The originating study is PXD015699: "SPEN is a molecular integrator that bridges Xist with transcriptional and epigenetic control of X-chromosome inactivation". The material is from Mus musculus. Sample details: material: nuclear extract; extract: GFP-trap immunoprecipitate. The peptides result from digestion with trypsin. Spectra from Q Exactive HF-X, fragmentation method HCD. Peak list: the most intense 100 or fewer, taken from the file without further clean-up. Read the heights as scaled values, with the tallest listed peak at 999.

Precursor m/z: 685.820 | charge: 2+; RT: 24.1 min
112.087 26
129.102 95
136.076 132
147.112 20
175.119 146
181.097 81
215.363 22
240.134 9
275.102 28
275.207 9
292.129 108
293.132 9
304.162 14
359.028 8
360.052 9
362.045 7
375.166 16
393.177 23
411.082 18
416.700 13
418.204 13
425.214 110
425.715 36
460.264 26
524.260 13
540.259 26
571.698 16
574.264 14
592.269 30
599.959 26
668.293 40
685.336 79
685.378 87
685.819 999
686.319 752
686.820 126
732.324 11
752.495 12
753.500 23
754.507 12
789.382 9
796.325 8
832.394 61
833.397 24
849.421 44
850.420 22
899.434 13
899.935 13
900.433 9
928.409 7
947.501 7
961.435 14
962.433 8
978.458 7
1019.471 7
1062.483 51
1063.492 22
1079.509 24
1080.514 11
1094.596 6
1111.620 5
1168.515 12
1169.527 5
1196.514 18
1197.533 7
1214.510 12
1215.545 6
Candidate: YQTEPYERER (0.99)
Matched intensity: 79% | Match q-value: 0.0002 | From protein: Peptidyl-prolyl cis-trans isomerase-like 4 (Ppil4, Q9CXG3) | Species: Mus musculus | Precursor neutral mass: 1369.625 Da
Assigned peaks:
685.819	parent++
686.319	parent++ 13C
175.119	y1
136.076	Y immonium
686.820	parent++ 13C2
425.214	y6++
292.129	b2
832.394	y6-NH3
1062.483	y8-NH3
849.421	y6
425.715	y6++ 13C
275.102	b2-NH3
460.264	y3
540.259	y8++
112.087	R-NH3 immonium
1079.509	y8
833.397	y6-NH3 13C
393.177	b3
850.420	y6 13C
1063.492	y8-NH3 13C
1196.514	b9
375.166	b3-H2O
304.162	y2
961.435	y7-NH3
416.700	y6-NH3++
1080.514	y8 13C
293.132	b2 13C
962.433	y7-NH3 13C
978.458	y7